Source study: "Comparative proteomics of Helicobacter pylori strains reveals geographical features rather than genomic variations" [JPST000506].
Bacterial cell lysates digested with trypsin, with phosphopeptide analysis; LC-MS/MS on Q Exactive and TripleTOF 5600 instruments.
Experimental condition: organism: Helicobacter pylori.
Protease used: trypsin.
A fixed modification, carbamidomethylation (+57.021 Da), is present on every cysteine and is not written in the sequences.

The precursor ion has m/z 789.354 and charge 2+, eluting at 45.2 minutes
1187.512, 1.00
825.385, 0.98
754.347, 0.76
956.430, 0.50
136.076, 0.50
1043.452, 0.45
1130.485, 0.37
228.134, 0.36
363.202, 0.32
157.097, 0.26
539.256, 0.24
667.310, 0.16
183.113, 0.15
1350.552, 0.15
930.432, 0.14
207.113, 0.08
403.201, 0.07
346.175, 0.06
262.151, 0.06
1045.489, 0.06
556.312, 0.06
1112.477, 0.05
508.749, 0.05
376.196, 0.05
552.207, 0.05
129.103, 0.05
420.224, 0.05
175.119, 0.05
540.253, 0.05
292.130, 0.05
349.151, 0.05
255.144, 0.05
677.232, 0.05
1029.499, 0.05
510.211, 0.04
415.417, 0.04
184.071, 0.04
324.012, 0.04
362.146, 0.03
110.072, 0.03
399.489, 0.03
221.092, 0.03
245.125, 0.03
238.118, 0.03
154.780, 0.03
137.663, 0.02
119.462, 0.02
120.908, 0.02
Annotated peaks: {"175.119": "y1 +R", "262.151": "y2 +S", "376.196": "y3 +N", "539.256": "y4 +Y", "667.310": "y5 +Q", "754.347": "y6 +S", "825.385": "y7 +A", "956.430": "y8 +M", "1043.452": "y9 +S", "1130.485": "y10 +S", "1187.512": "y11 +G", "1350.552": "y12 +Y", "157.097": "b2 +VG", "228.134": "b3 +A", "245.125": "y2-NH3", "1112.477": "y10-H2O", "129.103": "a2", "221.092": "internal YG", "292.130": "internal QY", "349.151": "internal GAYG", "136.076": "Y immonium"}
Interpretation: VGAYGSSMASQYNSR (confidence 99%)
Elemental formula: C65H100N20O24S; Intensity explained: 79%